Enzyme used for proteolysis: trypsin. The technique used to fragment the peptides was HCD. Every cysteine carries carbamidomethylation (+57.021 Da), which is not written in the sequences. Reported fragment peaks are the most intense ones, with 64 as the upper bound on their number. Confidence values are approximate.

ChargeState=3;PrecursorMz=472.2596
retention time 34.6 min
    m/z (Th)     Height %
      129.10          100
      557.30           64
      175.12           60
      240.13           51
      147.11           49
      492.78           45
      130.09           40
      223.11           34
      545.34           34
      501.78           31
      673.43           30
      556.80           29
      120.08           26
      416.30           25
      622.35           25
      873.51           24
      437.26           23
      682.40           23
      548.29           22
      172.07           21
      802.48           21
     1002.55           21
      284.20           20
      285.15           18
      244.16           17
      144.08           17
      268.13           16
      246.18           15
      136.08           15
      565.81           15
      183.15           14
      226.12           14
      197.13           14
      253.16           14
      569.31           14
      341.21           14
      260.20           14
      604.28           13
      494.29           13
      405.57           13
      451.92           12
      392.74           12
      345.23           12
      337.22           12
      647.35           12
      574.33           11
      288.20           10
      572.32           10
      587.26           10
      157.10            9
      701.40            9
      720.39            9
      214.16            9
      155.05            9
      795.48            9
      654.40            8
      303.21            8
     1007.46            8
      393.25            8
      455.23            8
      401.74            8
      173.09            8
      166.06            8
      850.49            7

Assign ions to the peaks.
175.12 -> y1 +R; 303.21 -> y2 +K; 416.30 -> y3 +L; 545.34 -> y4 +E; 673.43 -> y5 +K; 337.22 -> y5^2+; 802.48 -> y6 +E; 401.74 -> y6^2+; 873.51 -> y7 +A; 437.26 -> y7^2+; 1002.55 -> y8 +E; 501.78 -> y8^2+; 565.81 -> y9^2+ +Q; 622.35 -> y10^2+ +L; 172.07 -> b1 +[Carbamyl]-Q; 285.15 -> b2 +L; 392.74 -> y6-H2O^2+; 492.78 -> y8-H2O^2+; 556.80 -> y9-H2O^2+; 557.30 -> y9-NH3^2+; 268.13 -> b2-NH3; 144.08 -> a1

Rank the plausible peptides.
- [Carbamyl]-QLQEAEKELKR (99%)

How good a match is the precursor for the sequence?
The calculated value is m/z 472.2598, and the resulting error is -0.4 ppm.

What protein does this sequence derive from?
Laminin subunit gamma-1 (LAMC1, P11047), residues 1467 to 1477.

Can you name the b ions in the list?
b1 and b2.

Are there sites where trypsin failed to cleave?
Missed sites: 2, after K7 and K10.